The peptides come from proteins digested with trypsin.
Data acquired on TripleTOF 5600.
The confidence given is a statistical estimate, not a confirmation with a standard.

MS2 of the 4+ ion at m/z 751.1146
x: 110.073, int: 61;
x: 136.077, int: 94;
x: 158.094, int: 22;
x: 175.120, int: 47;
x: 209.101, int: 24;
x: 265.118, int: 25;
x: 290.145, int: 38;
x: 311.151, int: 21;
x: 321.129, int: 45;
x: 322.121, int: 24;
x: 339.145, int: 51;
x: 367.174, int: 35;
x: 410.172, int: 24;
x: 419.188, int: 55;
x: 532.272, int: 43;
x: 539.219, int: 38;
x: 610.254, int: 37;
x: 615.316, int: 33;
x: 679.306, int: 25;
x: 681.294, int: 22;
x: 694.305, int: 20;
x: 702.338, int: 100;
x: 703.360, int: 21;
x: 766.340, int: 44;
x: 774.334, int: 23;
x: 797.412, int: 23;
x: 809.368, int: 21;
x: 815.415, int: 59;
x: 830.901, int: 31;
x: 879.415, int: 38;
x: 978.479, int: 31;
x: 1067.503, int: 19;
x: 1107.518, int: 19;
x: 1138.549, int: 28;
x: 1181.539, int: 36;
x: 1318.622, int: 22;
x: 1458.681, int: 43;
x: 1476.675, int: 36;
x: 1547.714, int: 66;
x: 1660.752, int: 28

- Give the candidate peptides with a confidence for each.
  SNHAEAAQC(cam)LVHSAALVAEYLSM(ox)LEDR, very high, 99%

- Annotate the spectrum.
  {"175.120": "y1", "290.145": "y2", "419.188": "y3", "532.272": "y4", "679.306": "y5", "766.340": "y6", "879.415": "y7", "339.145": "b3", "410.172": "b4", "539.219": "b5", "610.254": "b6", "681.294": "b7", "809.368": "b8", "1181.539": "b11", "1318.622": "b12", "1476.675": "b14", "1547.714": "b15", "830.901": "b16 2+", "158.094": "y1-NH3", "702.338": "y6-CH4SO", "321.129": "b3-H2O", "694.305": "b13-H2O 2+", "1458.681": "b14-H2O", "311.151": "a3", "209.101": "HA internal", "367.174": "HSAA internal", "110.073": "H immonium", "136.077": "Y immonium"}